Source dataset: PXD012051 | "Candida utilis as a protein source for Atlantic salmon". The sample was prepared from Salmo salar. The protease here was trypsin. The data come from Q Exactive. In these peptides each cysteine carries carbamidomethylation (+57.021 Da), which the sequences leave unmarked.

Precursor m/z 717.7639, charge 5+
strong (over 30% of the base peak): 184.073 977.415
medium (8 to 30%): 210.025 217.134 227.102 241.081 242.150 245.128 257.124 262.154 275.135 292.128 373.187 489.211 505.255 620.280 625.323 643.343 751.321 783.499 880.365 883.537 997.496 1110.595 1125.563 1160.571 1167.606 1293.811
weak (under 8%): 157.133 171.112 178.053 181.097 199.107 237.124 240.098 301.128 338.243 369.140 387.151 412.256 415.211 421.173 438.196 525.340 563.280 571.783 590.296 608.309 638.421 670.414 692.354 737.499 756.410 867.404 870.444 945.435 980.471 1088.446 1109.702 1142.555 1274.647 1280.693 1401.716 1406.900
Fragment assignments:
- y2, 275.135
- y3, 438.196
- b6, 643.343
- b7, 756.410
- b11, 1160.571
- b14, 1401.716
- y2-H2O, 257.124
- y3-NH3, 421.173
- b6-H2O, 625.323
- b11-H2O, 1142.555
- b11-H2O 2+, 571.783
- b14-H2O 2+, 692.354
Peptide: EKATNVLSDTTVAAMTYAGILQDQVYHILYQQ
Probability: 60%
Alternatives: anything else - 40%
Precursor neutral mass: 3583.783 Da